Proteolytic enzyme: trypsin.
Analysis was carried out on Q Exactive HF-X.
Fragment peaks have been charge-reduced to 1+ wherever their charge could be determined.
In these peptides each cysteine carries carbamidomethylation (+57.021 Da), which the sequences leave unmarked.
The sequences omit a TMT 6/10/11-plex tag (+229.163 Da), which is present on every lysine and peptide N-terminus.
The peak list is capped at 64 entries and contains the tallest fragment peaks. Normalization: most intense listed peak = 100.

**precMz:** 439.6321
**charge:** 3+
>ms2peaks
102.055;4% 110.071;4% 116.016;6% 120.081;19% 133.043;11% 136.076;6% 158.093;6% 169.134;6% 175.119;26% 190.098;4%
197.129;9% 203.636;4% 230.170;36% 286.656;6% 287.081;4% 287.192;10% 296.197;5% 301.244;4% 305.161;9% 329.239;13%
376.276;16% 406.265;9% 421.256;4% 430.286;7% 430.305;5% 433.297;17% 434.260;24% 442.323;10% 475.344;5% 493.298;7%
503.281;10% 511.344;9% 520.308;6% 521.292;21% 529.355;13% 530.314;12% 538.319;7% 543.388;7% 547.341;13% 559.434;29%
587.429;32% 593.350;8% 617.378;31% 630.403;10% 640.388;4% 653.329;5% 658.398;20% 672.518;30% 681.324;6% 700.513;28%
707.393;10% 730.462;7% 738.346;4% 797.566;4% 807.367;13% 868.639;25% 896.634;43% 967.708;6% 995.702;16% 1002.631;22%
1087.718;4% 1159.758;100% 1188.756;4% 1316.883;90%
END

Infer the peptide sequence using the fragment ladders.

Given a precursor m/z of 439.6321 and a charge of 3+, the neutral mass equals 1315.874 Da.

The y ladder begins at 19.018 (water plus a proton) and is read from the C-terminus:
y1 175.119: +156.101 = R
y3 421.256: +246.137 = possibly F + V (order not shown)
y5 617.378: +196.122 = possibly P + V (order not shown)
y6 730.462: +113.084 = L/I
Taking the last y ion from MH+ leaves 586.42 = K(+229.16) with the terminal +229.16

b ladder as read from the N-terminus, with a proton (1.007) as the base:
b1 587.429: +586.422 = K(+229.16) with the terminal +229.16
b2 700.513: +113.084 = L/I
b3 797.566: +97.053 = P
b4 896.634: +99.068 = V
b5 995.702: +99.068 = V
MH+ - H2O - last b ion: 303.17 = possibly F + R (order not shown)

Between the cleavages of b 995.702 and y 175.119, by the precursor mass: 147.07 = F

Assigned peptide KIPVVFR, theoretical mass 1315.875 Da. These steps cannot tell L from I.

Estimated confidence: confident, 99%
Interpreted peaks:
- immonium F, 120.081
- y1-NH3+, 158.093
- y1+, 175.119
- intact tag, 230.170
- int. PVV, 296.197
- y2-NH3+, 305.161
- y3+, 421.256
- a1+, 559.434
- b1+, 587.429
- y5+, 617.378
- a2+, 672.518
- b2+, 700.513
- y6+, 730.462
- b3+, 797.566
- a4+, 868.639
- b4+, 896.634
- a5+, 967.708
- b5+, 995.702
- parent+, 1316.883